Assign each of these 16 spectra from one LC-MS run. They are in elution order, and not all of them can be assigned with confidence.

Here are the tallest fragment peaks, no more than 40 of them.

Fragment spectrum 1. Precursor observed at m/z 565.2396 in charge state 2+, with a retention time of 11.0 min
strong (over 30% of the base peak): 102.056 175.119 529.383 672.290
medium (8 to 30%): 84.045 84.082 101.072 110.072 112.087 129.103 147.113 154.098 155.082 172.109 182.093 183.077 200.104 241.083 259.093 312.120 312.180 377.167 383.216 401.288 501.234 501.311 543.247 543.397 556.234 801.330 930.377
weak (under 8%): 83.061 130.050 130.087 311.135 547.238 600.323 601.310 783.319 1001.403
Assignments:
mz,ion
175.12,y1
312.18,y2
383.22,y3
543.25,y4
672.29,y5
801.33,y6
930.38,y7
1001.40,y8
200.10,b2
783.32,y6-H2O
182.09,b2-H2O
183.08,b2-NH3
311.14,b3-H2O
312.12,b3-NH3
101.07,a1
172.11,a2
556.23,parent-H2O^2
241.08,EE-H2O internal
259.09,EE internal
84.05,E-H2O immonium
102.06,E immonium
110.07,H immonium
112.09,R-NH3 immonium
Proposed peptide: QAEEEC(cam)AHR - very high
Elemental formula: C43H68N16O18S; Residues whose order the peaks leave open: none

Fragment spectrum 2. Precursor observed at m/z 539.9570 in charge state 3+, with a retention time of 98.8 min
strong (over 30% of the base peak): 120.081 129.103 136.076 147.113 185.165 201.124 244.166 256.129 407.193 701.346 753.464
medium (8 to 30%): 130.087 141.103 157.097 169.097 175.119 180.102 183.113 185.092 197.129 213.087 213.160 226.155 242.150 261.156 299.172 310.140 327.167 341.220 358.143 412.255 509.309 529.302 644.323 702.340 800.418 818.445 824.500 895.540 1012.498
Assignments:
mz,ion
147.11,y1
244.17,y2
529.30,y5
644.32,y6
701.35,y7
800.42,y8
1012.50,y10
213.16,b2
341.22,b3
412.26,b4
509.31,b5
818.45,b8
129.10,y1-H2O
130.09,y1-NH3
226.16,y2-H2O
185.17,a2
310.14,PPD internal
407.19,PPPD internal
Proposed peptide: VLQAPPPDVGN(deam)GEVPK - very high
Elemental formula: C72H116N18O24; Residues whose order the peaks leave open: V1-L2, P7-D8, G12-V14

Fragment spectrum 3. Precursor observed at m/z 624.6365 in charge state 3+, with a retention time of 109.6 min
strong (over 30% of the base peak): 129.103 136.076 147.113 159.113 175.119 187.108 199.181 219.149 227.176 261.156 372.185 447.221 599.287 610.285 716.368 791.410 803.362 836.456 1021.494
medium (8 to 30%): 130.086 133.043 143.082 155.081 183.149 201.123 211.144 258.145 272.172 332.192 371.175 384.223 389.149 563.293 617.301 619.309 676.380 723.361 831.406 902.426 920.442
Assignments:
mz,ion
147.11,y1
261.16,y3
617.30,y6
803.36,y8
902.43,y9
187.11,b2
372.19,b4
129.10,y1-H2O
130.09,y1-NH3
159.11,a2
371.18,PLC(cam) internal
389.15,C(cam)LD internal
599.29,PLC(cam)LD internal
133.04,C(cam) immonium
Proposed peptide: SVGQPLC(cam)LDVGENNQGGK - high
Elemental formula: C76H126N24O29S; Residues whose order the peaks leave open: S1-V2, G3-Q4, P5-D9, G11-E12, N13-Q15

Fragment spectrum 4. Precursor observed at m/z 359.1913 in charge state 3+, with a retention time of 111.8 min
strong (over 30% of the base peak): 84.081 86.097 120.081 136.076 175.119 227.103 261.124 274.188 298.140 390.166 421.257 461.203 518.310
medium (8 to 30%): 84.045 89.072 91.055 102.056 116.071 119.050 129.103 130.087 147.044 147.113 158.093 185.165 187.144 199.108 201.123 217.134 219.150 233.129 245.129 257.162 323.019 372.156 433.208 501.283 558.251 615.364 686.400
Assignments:
mz,ion
175.12,y1
274.19,y2
421.26,y3
518.31,y4
615.36,y5
686.40,y6
261.12,b2
390.17,b3
461.20,b4
558.25,b5
158.09,y1-NH3
257.16,y2-NH3
501.28,y4-NH3
372.16,b3-H2O
233.13,a2
433.21,a4
199.11,PE-CO internal
217.13,PF-CO internal
227.10,PE internal
245.13,PF internal
298.14,PEA internal
84.05,E-H2O immonium
102.06,E immonium
120.08,F immonium
136.08,Y immonium
Proposed peptide: YPEAPPFVR - very high
Elemental formula: C52H74N12O13; Residues whose order the peaks leave open: Y1-P2

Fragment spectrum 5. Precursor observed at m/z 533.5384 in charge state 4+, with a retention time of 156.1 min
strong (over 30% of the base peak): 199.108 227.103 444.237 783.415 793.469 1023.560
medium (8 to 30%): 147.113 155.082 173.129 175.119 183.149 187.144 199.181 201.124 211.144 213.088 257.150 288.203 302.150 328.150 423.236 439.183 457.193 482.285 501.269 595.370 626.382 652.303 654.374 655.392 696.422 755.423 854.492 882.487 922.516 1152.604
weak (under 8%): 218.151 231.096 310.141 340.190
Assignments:
mz,ion
175.12,y1
288.20,y2
482.29,y4
595.37,y5
696.42,y6
793.47,y7
922.52,y8
1023.56,y9
1152.60,y10
444.24,b3
654.37,b5
783.42,b6
882.49,b7
626.38,a5
755.42,a6
854.49,a7
183.15,PL-CO internal
199.11,PT internal
211.14,PL internal
213.09,ET-H2O internal
227.10,PE internal
231.10,ET internal
310.14,PET-H2O internal
328.15,PET internal
340.19,PLE internal
457.19,PETE internal
Proposed peptide: RTWPLEVPETEPTLGHLR - very high
Elemental formula: C96H151N27O28; Residues whose order the peaks leave open: R1-W3, P4-L5, G15-H16

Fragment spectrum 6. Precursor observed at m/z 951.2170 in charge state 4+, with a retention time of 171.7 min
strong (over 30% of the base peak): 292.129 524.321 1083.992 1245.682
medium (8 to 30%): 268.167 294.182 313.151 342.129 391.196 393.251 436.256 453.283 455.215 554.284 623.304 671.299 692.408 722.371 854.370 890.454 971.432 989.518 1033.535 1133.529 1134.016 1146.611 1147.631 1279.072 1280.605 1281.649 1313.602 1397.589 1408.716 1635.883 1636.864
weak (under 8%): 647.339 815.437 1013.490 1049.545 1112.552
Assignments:
mz,ion
294.18,y2
393.25,y3
854.37,y7
1397.59,y13
971.43,y18^2
1083.99,y20^2
1133.53,y21^2
1279.07,y23^2
524.32,b6
692.41,b8
1033.54,b11
1146.61,b12
1245.68,b13
1635.88,b16
1408.72,b28-NH3^2
268.17,PGL internal
292.13,YQ internal
313.15,PQS internal
342.13,PDE internal
391.20,VYQ internal
436.26,PGLPA internal
455.22,PDEL internal
554.28,PDELV internal
623.30,PAPDEL internal
671.30,PQSTQE internal
Proposed peptide: AGKPGLPAPDELVYQVPQSTQEVSGAGRDGEC(cam)DVFK - high
Elemental formula: C164H257N45O57S; Residues whose order the peaks leave open: A1-L6, P7-A8, P9-E11, Y14-Q15, P17-Q18, S19-V23, S24-D29, G30-D33, F35-K36

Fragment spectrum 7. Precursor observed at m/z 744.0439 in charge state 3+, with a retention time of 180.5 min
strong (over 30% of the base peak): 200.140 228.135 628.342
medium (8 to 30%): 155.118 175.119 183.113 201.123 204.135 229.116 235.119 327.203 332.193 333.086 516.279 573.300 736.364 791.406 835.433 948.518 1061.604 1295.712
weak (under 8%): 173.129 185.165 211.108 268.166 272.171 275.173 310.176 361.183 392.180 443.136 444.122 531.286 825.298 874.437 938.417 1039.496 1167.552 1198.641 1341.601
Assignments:
mz,ion
204.14,y2
275.17,y3
332.19,y4
516.28,y6
573.30,y7
736.36,y8
835.43,y9
948.52,y10
1061.60,y11
1295.71,y13
228.14,b2
327.20,b3
211.11,b2-NH3
310.18,b3-NH3
200.14,a2
235.12,PH internal
333.09,C(cam)GD internal
Proposed peptide: NLVQC(cam)GDFPHLLVYGPSGAGK as its M+1 isotope - high
Elemental formula: C100H153N27O29S; Residues whose order the peaks leave open: N1-L2, Q4-F8, P9-H10, P16-S17, G20-K21

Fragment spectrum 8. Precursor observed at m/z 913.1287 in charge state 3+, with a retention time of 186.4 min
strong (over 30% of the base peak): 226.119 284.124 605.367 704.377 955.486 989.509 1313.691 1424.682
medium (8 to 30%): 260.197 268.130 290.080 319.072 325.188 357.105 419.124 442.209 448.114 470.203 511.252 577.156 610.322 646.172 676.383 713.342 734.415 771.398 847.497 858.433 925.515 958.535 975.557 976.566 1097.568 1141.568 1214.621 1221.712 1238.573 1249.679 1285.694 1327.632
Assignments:
mz,ion
771.40,y7
858.43,y8
955.49,y9
1141.57,y10
1327.63,y12
1424.68,y13
704.38,b6
989.51,b9
1214.62,b11
1313.69,b12
925.52,b9-CH4SO
676.38,a6
1285.69,a12
226.12,PQ internal
284.12,PGE internal
325.19,PQV internal
470.20,PGEW internal
511.25,PTSPQ internal
610.32,PTSPQV internal
Proposed peptide: RSM(ox)SLIPTSPQVPGEWPSPEELGAR - high
Elemental formula: C119H189N33O39S; Residues whose order the peaks leave open: R1-I6, P7-S9, P10-Q11, G14-E15, P19-R25

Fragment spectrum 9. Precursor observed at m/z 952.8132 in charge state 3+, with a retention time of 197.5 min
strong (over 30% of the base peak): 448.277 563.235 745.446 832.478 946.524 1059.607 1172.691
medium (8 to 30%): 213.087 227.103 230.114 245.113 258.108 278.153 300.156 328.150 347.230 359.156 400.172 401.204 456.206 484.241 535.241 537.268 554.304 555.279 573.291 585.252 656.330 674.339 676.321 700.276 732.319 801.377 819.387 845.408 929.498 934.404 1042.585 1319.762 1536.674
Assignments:
mz,ion
347.23,y3
448.28,y4
745.45,y7
832.48,y8
946.52,y9
1059.61,y10
1172.69,y11
1319.76,y12
300.16,b3
401.20,b4
573.29,b6
674.34,b7
1536.67,b14
929.50,y9-NH3
1042.59,y10-NH3
484.24,b5-H2O
555.28,b6-H2O
656.33,b7-H2O
819.39,b8-H2O
213.09,DP internal
227.10,PE internal
230.11,TQ internal
258.11,QE internal
328.15,PET internal
359.16,ETQ internal
585.25,PETQE internal
732.32,PETQEF internal
Proposed peptide: GLETTATYDPETQEFILNSPTVTSIK as its M+1 isotope - high
Elemental formula: C126H199N29O46; Residues whose order the peaks leave open: G1-E3, T5-A6, Y8-E14, P20-V22, S24-K26

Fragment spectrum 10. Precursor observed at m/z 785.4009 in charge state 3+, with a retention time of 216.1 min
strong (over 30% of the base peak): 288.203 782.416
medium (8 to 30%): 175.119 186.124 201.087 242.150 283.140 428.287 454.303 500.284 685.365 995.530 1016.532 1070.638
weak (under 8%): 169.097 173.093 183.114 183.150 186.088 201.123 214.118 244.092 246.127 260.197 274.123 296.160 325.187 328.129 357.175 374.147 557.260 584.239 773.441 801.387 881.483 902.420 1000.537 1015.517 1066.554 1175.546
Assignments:
mz,ion
175.12,y1
288.20,y2
500.28,y4
685.37,y6
782.42,y7
881.48,y8
995.53,y9
1066.55,y10
201.09,b2
557.26,b5
801.39,b7
902.42,b8
1015.52,b9
1175.55,b10
296.16,b3-H2O
173.09,a2
186.09,AN internal
186.12,NV-CO internal
214.12,NV internal
242.15,LQ internal
244.09,QD internal
246.13,LC(cam)-CO internal
274.12,LC(cam) internal
283.14,PGQ internal
357.18,LQD internal
Proposed peptide: EALQDPFTLC(cam)LANVPGQPDLR - very high
Elemental formula: C103H164N28O33S; Residues whose order the peaks leave open: E1-A2, L3-D5, P6-F7, G16-Q17, P18-D19

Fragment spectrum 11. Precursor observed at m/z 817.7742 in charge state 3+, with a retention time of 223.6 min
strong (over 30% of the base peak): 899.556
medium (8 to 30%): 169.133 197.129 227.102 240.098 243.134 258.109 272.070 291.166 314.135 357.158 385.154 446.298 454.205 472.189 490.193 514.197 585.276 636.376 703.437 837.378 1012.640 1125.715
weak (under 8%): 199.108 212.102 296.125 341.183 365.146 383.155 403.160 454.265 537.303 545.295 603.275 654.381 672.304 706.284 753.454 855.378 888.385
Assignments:
mz,ion
446.30,y4
703.44,y7
899.56,y9
1012.64,y10
1125.72,y11
258.11,b2
855.38,b7
240.10,b2-H2O
403.16,b3-H2O
490.19,b4-H2O
603.28,b5-H2O
837.38,b7-H2O
169.13,PV-CO internal
197.13,PV internal
199.11,PE-CO internal
227.10,PE internal
296.13,PES-H2O internal
314.14,PES internal
341.18,PVSG internal
454.27,PVSGI internal
Proposed peptide: EQYSISFPESSAIIPVSGITVVK - high
Elemental formula: C112H179N25O36; Residues whose order the peaks leave open: E1-Q2, Y3-F7, P8-A12, P15-V16, S17-I19, T20-K23

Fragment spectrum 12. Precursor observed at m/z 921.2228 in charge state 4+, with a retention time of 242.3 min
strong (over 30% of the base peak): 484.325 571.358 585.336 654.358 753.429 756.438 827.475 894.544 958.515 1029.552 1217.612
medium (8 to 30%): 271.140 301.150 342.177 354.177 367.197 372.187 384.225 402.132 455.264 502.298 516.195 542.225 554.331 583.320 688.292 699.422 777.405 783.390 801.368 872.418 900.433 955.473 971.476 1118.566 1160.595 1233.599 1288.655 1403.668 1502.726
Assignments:
mz,ion
484.33,y4
571.36,y5
699.42,y6
756.44,y7
827.48,y8
958.52,y9
1029.55,y10
1160.60,y11
1217.61,y12
1288.66,y13
1403.67,y14
271.14,b3
342.18,b4
455.26,b5
583.32,b6
654.36,b7
753.43,b8
554.33,y5-NH3
301.15,AASA internal
372.19,VQSG internal
384.23,QAAL internal
Proposed peptide: AQAALQAVN(deam)SVQSGNLALAASAAAVDAGMAMAGQSPVLR - moderate / AQAALQAVNSVQSGN(deam)LALAASAAAVDAGMAMAGQSPVLR - very low / AQAALQAVNSVQ(deam)SGNLALAASAAAVDAGMAMAGQSPVLR - very low
The doubt is over which residue is modified.

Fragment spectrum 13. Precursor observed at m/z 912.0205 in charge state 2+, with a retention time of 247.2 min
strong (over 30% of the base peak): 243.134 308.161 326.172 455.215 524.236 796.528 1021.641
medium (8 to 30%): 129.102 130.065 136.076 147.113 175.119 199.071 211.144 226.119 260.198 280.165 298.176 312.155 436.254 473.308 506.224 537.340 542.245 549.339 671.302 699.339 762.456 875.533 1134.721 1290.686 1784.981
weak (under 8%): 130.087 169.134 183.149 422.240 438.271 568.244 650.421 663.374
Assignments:
mz,ion
147.11,y1
260.20,y2
473.31,y4
796.53,y7
1021.64,y9
1134.72,y10
326.17,b3
455.22,b4
542.25,b5
129.10,y1-H2O
130.09,y1-NH3
308.16,b3-H2O
524.24,b5-H2O
671.30,b6-H2O
298.18,a3
183.15,IP-CO internal
211.14,IP internal
226.12,PQ internal
243.13,LE internal
436.25,IPQP internal
438.27,PLIN internal
537.34,PLINV internal
549.34,PQPLI internal
650.42,PLINVI internal
Proposed peptide: (pyro)-QTLESFIPQPLINVIK - very high
Elemental formula: C86H139N19O24; Residues whose order the peaks leave open: Q1-L3, P8-Q9, P10-I12, N13-V14

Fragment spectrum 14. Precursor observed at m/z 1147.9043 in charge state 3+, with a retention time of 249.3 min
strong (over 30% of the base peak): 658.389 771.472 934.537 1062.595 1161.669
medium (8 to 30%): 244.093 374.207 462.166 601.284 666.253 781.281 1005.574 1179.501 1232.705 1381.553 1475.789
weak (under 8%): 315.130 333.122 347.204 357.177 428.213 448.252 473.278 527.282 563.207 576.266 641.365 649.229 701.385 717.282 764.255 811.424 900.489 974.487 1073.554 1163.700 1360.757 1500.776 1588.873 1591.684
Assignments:
mz,ion
347.20,y3
448.25,y4
658.39,y6
771.47,y7
934.54,y8
1005.57,y9
1062.60,y10
1161.67,y11
1232.71,y12
1360.76,y13
1475.79,y14
1588.87,y15
333.12,b3
462.17,b4
666.25,b6
781.28,b7
1179.50,b11
1381.55,b13
1591.68,b15
641.37,y6-NH3
649.23,b6-NH3
717.28,b7-CH4SO
764.26,b7-NH3
244.09,NE internal
315.13,ANE internal
357.18,LDQ internal
374.21,PLY internal
428.21,LDQA internal
473.28,PLYV internal
601.28,PSTLSD internal
701.39,PLYVLD internal
Proposed peptide: M(ox)ANEGFDPSTLSDPLYVLDQAVGAYLPLTTAR - very high
Elemental formula: C153H237N37O51S; Residues whose order the peaks leave open: M1-N3, G5-F6, P8-L11, S12-D13, P14-L15, Y16-V17, P27-L28, T30-R32

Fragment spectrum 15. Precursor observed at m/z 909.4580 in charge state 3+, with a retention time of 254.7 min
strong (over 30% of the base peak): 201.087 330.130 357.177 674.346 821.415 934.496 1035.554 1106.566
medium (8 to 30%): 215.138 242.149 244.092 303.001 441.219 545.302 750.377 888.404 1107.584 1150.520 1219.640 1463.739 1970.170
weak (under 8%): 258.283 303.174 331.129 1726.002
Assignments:
mz,ion
303.17,y2
545.30,y4
674.35,y5
821.42,y6
934.50,y7
1035.55,y8
1106.57,y9
201.09,b2
330.13,b3
888.40,b9
1150.52,b11
215.14,IT internal
242.15,IQ internal
244.09,QD internal
357.18,IQD internal
Proposed peptide: AEEITSDAAYVIQDLATLFEELQR as its M+1 isotope - moderate / AEEITSDAAYVIQ(deam)DLATLFEELQR - very low
Either deamidation, or the instrument picked a heavier isotope.

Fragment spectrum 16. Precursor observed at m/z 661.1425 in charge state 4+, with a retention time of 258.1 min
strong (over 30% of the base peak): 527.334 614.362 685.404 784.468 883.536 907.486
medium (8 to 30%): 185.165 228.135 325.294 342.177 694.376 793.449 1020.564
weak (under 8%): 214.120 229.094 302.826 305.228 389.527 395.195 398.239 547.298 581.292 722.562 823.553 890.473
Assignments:
mz,ion
527.33,y5
614.36,y6
685.40,y7
784.47,y8
883.54,y9
581.29,b6
694.38,b7
793.45,b8
907.49,b9
1020.56,b10
890.47,b9-NH3
214.12,VN internal
228.14,NI internal
229.09,NN internal
342.18,LNN internal
395.20,PPAE internal
398.24,AVLN internal
Proposed peptide: SPPAEVLVNIIAVLNNLVVASPIAAR as its M+1 isotope - moderate / SPPAEVLVNIIAVLN(deam)NLVVASPIAAR - very low

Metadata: Species sampled: Homo sapiens. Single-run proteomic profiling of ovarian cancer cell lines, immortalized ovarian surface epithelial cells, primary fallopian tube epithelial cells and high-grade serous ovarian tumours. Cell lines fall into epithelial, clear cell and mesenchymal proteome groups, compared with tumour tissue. Conditions of this sample: material: cell line; strain: OVCAR3. Protease for the digest: trypsin. The technique used to fragment the peptides was HCD.